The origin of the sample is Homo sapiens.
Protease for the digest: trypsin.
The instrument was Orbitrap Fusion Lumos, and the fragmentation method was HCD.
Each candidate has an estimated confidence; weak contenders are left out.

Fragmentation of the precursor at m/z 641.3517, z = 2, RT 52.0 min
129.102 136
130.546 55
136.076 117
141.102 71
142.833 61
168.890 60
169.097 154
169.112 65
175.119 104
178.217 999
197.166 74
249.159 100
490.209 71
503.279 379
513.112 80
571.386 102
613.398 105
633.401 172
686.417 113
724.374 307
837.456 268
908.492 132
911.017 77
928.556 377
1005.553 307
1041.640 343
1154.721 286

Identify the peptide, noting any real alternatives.
YLPALGYSK[+114.0429]R, probability 0.99

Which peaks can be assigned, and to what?
Y immonium 136.076, y_1 175.119, a_2 249.159, y_8^2 503.279, y_5 724.374, y_6 837.456, y_7 908.492, y_8 1005.553

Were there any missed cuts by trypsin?
There are none.

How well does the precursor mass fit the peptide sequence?
Theoretical m/z 641.3511; mass error +0.9 ppm.

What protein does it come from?
Tyrosine--tRNA ligase, cytoplasmic (YARS1, P54577), residues 198 to 207.